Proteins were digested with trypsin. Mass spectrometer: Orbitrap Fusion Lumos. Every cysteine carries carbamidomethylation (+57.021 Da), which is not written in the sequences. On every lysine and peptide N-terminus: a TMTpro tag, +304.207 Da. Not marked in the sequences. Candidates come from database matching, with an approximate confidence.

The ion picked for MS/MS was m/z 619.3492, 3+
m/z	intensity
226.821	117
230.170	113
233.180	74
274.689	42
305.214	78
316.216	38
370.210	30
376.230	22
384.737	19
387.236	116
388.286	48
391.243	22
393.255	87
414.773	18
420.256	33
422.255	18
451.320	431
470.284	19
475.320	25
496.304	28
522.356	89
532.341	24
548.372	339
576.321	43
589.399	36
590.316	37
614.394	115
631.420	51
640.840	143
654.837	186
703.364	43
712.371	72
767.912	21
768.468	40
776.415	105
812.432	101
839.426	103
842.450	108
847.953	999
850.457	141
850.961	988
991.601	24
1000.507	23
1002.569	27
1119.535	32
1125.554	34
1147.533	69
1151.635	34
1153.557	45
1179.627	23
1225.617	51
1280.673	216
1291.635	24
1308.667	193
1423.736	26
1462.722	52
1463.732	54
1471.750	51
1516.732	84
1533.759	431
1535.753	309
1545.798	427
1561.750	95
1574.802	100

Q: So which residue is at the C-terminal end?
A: Lysine, i.e. K.

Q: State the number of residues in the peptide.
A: Residue count: 11.

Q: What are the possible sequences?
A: {"GIRPGAYCEPK": 0.99}

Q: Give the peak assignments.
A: y1 = 451.320, y2 = 548.372, a9 = 1280.673, b9 = 1308.667, b9^2 = 654.837, b3-NH3 = 614.394, b5^2 = 393.255, whole tag = 305.214, b3 = 631.420, y8 = 1225.617, b10^2 = 703.364, y2^2 = 274.689, b5-NH3 = 768.468, b3^2 = 316.216, b8^2 = 590.316, a8 = 1151.635, b6-NH3^2 = 420.256, b7-NH3 = 1002.569, b2 = 475.320, b9-NH3 = 1291.635, y5 = 1000.507, b8 = 1179.627, b5-NH3^2 = 384.737

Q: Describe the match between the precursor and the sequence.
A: Against the calculated m/z of 619.3497, the error is -0.7 ppm.

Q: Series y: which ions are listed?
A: y1, y2, y5 and y8.

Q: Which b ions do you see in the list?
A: b2, b3, b5, b8, b9 and b10.

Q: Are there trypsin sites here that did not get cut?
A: None.